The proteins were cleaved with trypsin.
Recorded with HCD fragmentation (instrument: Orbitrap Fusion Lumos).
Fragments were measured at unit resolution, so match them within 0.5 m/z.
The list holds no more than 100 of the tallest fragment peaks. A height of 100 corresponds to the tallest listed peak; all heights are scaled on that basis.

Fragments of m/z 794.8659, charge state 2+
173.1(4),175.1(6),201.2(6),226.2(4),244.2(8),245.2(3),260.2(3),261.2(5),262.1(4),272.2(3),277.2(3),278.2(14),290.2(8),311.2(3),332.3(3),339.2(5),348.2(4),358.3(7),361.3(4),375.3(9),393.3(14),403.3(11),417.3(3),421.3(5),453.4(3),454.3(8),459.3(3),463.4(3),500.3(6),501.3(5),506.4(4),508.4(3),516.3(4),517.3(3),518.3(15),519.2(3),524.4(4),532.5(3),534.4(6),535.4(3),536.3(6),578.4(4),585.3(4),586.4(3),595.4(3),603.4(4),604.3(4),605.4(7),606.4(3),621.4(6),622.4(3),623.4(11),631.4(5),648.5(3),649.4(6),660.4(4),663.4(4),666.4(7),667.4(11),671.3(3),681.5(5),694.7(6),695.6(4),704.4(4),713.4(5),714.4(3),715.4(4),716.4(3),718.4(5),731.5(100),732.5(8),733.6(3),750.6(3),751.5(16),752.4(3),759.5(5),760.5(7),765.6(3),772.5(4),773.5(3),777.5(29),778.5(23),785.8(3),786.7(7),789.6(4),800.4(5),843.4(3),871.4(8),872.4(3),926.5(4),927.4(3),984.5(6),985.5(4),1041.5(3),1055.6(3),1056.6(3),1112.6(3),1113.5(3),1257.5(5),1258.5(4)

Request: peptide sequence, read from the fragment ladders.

The precursor ion (m/z 794.8659, charge 2+) has a neutral mass of 1587.717 Da.

y series read C-terminus first; origin at water plus a proton (19.018):
y2 261.2: +242.2 = a gap that could be E + L/I, or K/Q + N
y3 332.3: +71.1 = A
y5 534.4: +202.1 = a gap that could be A + M, or C + V, or D + S, or T + T
y6 605.4: +71.0 = A
y7 718.4: +113.0 = L/I
y8 789.6: +71.2 = A
y9 926.5: +136.9 = H
y10 1041.5: +115.0 = D
y11 1112.6: +71.1 = A
Remainder from the last y ion to MH+: 476.1 = an unresolved gap

b series, reading in from the N-terminus, initial value a proton (1.007):
b2 201.2: +200.2 = a gap that could be A + E, or C + P, or L/I + S, or T + V
b3 348.2: +147.0 = F
b 663.4: +315.2 = a gap that could be E + W
b 800.4: +137.0 = H
b 871.4: +71.0 = A
b 984.5: +113.1 = L/I
b 1055.6: +71.1 = A
b 1257.5: +201.9 = a gap that could be A + M, or C + V, or D + S, or T + T
What is left from the last b ion to MH+ less water: 313.2 = an unresolved gap

Joining the ladders at b 348.2 and y 1112.6: 128.9 = E

That gives {200.2}FEADHALA{201.9}A{242.2}; these steps do not settle the rest. Any L could be I.

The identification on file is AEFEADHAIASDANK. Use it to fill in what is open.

The gap of 200.2 is AE, calculated 200.080.
The gap of 201.9 is SD, calculated 202.059.
The gap of 242.2 is NK, calculated 242.138.
Its calculated mass is 1587.717 Da, and the precursor gives 1587.717.

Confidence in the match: 99%
Fragment annotation: 261.2 y2 | 332.3 y3 | 534.4 y5 | 605.4 y6 | 718.4 y7 | 789.6 y8 | 926.5 y9 | 1041.5 y10 | 1112.6 y11 | 201.2 b2 | 348.2 b3 | 663.4 b6 | 800.4 b7 | 871.4 b8 | 984.5 b9 | 1055.6 b10 | 1257.5 b12 | 244.2 y2-NH3 | 516.3 y5-H2O | 459.3 b4-H2O | 173.1 a2 | 606.4 y6 isotope | 872.4 b8 isotope | 985.5 b9 isotope | 1056.6 b10 isotope | 1113.5 y11 isotope | 1258.5 b12 isotope